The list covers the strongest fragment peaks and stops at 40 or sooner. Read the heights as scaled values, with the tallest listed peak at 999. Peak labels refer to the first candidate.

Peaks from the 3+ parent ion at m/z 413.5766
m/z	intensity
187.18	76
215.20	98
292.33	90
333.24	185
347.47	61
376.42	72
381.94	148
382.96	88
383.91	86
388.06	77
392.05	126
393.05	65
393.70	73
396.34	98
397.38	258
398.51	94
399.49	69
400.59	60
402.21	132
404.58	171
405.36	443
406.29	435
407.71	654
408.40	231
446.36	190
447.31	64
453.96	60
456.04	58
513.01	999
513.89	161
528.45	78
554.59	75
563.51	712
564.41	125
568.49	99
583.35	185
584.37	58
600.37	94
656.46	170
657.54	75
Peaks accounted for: 333.24 -> y3, 446.36 -> y4, 583.35 -> y5, 292.33 -> y5^2, 528.45 -> b3, 656.46 -> b4, 453.96 -> b6^2, 397.38 -> b5^2 or b2-H2O, 407.71 -> precursor-H2O^3, 447.31 -> y4+i, 584.37 -> y5+i, 657.54 -> b4+i
Hits:
1) [TMT6plex]-GQLQHLGTR, probability 85%
PTMs: a TMT 6/10/11-plex tag on the N-terminus; Share of listed intensity explained: 29%; Bond coverage: 4 of 8; Source protein: RING finger protein 37 (UBOX5, O94941); Observed mass: 1237.708 Da; Order not shown by the fragments: G1-L3, G7-R9

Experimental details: Source organism: Homo sapiens. The sample: material: GFP-trap pulldown from cultured cells; treatment: GFP-trap pull-down; method: TMT 10plex, high-pH fractionated, SPS-MS3, Proteome Discoverer result file. The protease used was trypsin. Peptide fragmentation: CID. Fragment tolerance: 0.5 m/z.